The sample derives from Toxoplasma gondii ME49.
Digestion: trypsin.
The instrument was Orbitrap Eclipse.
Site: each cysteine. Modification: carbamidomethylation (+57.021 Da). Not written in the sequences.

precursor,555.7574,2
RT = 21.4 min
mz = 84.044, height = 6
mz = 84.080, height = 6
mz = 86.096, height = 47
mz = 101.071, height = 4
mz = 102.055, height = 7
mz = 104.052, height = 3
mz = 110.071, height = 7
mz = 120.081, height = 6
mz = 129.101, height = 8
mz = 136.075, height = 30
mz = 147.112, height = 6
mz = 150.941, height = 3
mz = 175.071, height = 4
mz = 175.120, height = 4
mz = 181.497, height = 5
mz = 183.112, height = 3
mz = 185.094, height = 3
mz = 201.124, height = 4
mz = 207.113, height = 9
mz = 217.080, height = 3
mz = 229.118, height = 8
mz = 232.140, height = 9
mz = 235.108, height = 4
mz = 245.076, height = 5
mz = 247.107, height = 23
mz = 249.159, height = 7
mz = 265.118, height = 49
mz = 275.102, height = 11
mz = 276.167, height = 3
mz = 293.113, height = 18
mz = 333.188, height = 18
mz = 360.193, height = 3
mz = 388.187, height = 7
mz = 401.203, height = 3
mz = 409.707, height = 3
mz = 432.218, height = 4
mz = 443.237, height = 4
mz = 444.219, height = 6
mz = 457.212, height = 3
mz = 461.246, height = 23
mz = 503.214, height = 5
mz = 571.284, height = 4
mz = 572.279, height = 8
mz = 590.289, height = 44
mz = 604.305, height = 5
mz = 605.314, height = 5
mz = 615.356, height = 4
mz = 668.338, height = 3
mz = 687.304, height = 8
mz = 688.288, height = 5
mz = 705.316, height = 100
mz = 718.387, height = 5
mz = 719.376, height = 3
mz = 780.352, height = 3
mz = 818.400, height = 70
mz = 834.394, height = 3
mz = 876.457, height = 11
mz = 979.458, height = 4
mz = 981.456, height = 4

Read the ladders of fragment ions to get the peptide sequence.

From precursor m/z 555.7574 and charge 2+, the neutral mass comes to 1109.500 Da.

y ladder, read from the C-terminal end, beginning with water plus a proton (19.018):
y1 175.120: +156.102 = R
y2 232.140: +57.020 = G
y3 333.188: +101.048 = T
y4 461.246: +128.058 = Q
y5 590.289: +129.043 = E
y6 705.316: +115.027 = D
y7 818.400: +113.084 = L/I
y8 981.456: +163.056 = Y
Between the last y ion and the whole peptide (MH+): 129.05 = E

EYLDEQTGR is the matched peptide, and its calculated mass is 1109.499 Da. Telling L from I takes more than these masses.

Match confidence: 99%
Explained peaks: 84.044 imm E-H2O | 86.096 imm L/I | 101.071 imm Q | 102.055 a1 | 136.075 imm Y | 175.120 y1 | 201.124 int(LD-CO) | 217.080 int(DE-CO) | 229.118 int(LD) | 232.140 y2 | 245.076 int(DE) | 265.118 a2 | 275.102 b2-H2O | 293.113 b2 | 333.188 y3 | 388.187 b3-H2O | 409.707 y7²⁺ | 443.237 y4-H2O | 444.219 y4-NH3 | 461.246 y4 | 503.214 b4-H2O | 572.279 y5-H2O | 590.289 y5 | 687.304 y6-H2O | 688.288 y6-NH3 | 705.316 y6 | 818.400 y7 | 981.456 y8